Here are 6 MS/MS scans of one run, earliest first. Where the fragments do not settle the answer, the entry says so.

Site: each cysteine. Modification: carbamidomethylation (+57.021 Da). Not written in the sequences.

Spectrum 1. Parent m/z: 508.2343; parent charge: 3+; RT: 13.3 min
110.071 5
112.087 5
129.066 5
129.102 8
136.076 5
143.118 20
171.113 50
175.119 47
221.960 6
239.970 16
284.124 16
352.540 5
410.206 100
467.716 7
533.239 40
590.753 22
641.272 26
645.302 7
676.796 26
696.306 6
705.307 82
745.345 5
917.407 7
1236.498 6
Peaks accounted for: 175.119 y1 +R, 410.206 y7++, 467.716 y8++ +N[+0.9840], 533.239 y9++ +M, 590.753 y10++ +D, 641.272 y11++ +T, 676.796 y12++ +A, 705.307 y13++ +G, 171.113 b2 +LG, 917.407 y8-NH3, 696.306 y13-H2O++, 143.118 a2, 129.066 GA internal, 112.087 immonium R-NH3
Suggested sequence: LGATDMN[+0.9840]GTTNRDR
Probability: 95%
Could also be: nothing close
Precursor mass error: -2.0 ppm; Protein: M16 family peptidase (CCNA_02661, A0A0H3CB39); Position in protein: 129-142; Protein's organism: Caulobacter vibrioides

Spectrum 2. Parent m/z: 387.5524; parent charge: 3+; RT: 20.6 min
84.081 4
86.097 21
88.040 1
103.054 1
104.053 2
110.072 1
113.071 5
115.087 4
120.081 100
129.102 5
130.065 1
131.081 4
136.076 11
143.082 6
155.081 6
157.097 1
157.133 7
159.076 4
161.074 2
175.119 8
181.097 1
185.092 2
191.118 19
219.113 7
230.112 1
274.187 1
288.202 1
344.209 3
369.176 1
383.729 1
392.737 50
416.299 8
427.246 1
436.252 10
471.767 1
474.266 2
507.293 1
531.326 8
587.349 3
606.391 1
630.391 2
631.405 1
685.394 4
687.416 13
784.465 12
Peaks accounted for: 175.119 y1 +R, 288.202 y2 +L, 416.299 y3 +K, 531.326 y4 +D, 630.391 y5 +V, 687.416 y6 +G, 344.209 y6++, 784.465 y7 +P, 392.737 y7++, 436.252 y8++ +S, 471.767 y9++ +A, 507.293 y10++ +A, 219.113 b2 +FA, 383.729 y7-H2O++, 427.246 y8-H2O++, 191.118 a2, 115.087 AA-CO internal, 129.102 GV-CO internal, 131.081 AS-CO internal, 143.082 AA internal, 155.081 PG internal, 157.097 GV internal, 159.076 AS internal, 185.092 SP internal, 230.112 AAS internal, 369.176 PGVD internal, 84.081 immonium K-NH3, 86.097 immonium L/I, 88.040 immonium D, 120.081 immonium F
Suggested sequence: FAASPGVDKLR
Probability: 99%
Could also be: nothing close
Precursor mass error: +0.4 ppm; Protein: Phosphogluconate dehydratase (edd, A0A0H3CB86); Position in protein: 51-61; Protein's organism: Caulobacter vibrioides

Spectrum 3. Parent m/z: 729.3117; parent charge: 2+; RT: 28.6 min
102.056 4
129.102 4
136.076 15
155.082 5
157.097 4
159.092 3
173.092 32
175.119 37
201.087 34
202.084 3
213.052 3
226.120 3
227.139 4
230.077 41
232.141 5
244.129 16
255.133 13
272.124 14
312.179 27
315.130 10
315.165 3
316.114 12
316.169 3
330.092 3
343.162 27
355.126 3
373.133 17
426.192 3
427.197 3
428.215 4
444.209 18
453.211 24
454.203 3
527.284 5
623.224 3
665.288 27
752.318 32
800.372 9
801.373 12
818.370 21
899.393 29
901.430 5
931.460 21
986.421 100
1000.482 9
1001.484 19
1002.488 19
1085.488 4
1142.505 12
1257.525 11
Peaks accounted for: 175.119 y1 +R, 453.211 y3 +YD, 665.288 y5 +PD, 752.318 y6 +S, 899.393 y7 +F, 986.421 y8 +S, 1085.488 y9 +V, 1142.505 y10 +G, 1257.525 y11 +D, 201.087 b2 +AE, 316.114 b3 +D, 373.133 b4 +G, 355.126 b4-H2O, 173.092 a2, 129.102 GV-CO internal, 157.097 GV internal, 226.120 GVS-H2O internal, 244.129 GVS internal, 272.124 DGV internal, 102.056 immonium E, 136.076 immonium Y
Suggested sequence: AEDGVSFSPDYDR
Probability: 99%
Could also be: nothing close
Precursor mass error: -1.2 ppm; Protein: Lysozyme inhibitor LprI-like N-terminal domain-containing protein (CCNA_03089, A0A0H3CBD6); Position in protein: 24-36; Protein's organism: Caulobacter vibrioides

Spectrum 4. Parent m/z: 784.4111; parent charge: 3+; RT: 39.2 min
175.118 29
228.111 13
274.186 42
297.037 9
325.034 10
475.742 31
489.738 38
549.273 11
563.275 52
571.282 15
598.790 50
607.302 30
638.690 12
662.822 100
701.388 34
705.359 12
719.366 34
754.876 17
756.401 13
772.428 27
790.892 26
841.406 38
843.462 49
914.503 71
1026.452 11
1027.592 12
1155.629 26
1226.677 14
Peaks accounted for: 175.118 y1 +R, 701.388 y7, 772.428 y8 +A, 843.462 y9 +A, 914.503 y10 +A, 1027.592 y11 +I, 1155.629 y12 +Q, 1226.677 y13 +A, 571.282 b5, 841.406 b9, 489.738 b10++ +H, 563.275 b11++ +F, 598.790 b12++ +A, 662.822 b13++ +Q, 719.366 b14++ +I, 754.876 b15++ +A
Suggested sequence: LRDADAAAGHFAQIAAAGASPITR
Probability: 40%
Could also be: nothing close

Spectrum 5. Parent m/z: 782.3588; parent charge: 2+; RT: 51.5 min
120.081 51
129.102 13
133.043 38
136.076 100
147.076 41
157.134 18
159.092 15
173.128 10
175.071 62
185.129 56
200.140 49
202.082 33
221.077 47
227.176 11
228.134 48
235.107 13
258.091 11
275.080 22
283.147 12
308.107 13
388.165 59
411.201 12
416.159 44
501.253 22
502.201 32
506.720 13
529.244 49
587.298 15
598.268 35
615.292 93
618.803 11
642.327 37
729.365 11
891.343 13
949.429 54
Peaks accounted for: 221.077 y2 +SD, 308.107 y3 +S, 949.429 y9, 228.134 b2 +NL, 388.165 b3 +C, 615.292 b5 +NI, 587.298 y6-H2O, 598.268 b5-NH3, 200.140 a2, 416.159 PCSA internal, 529.244 PCSAL internal, 642.327 PCSALL internal, 133.043 immonium C(cam)
Suggested sequence: NLCNIPCSALLSSD
Probability: 90%
Could also be: nothing close
Precursor mass error: -2.4 ppm; Protein: Lysozyme C (LYZ, P00698); Position in protein: 92-105; Protein's organism: Gallus gallus

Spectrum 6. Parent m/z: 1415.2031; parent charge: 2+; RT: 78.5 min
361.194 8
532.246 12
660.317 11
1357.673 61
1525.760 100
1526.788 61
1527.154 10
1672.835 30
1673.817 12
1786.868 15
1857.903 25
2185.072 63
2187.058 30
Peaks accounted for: 361.194 y2 +WR, 1357.673 y12, 1525.760 y14 +PA, 1672.835 y15 +F, 1786.868 y16 +N, 1857.903 y17 +A, 2185.072 y20 +PMV, 532.246 b5, 660.317 PMVANF internal
Suggested sequence: MDTLALPMVANFPAPPTEEASTAIWR
Probability: 90%
Could also be: nothing close
Precursor mass error: +1.4 ppm; Protein: Soluble lytic murein transglycosylase SdpA (sdpA, A0A0H3C7P1); Position in protein: 280-305; Protein's organism: Caulobacter vibrioides

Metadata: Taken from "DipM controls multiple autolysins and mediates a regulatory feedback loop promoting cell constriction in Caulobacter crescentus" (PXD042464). Species sampled: Caulobacter vibrioides. The enzyme used for digestion was trypsin. Setup: Q Exactive Plus, HCD.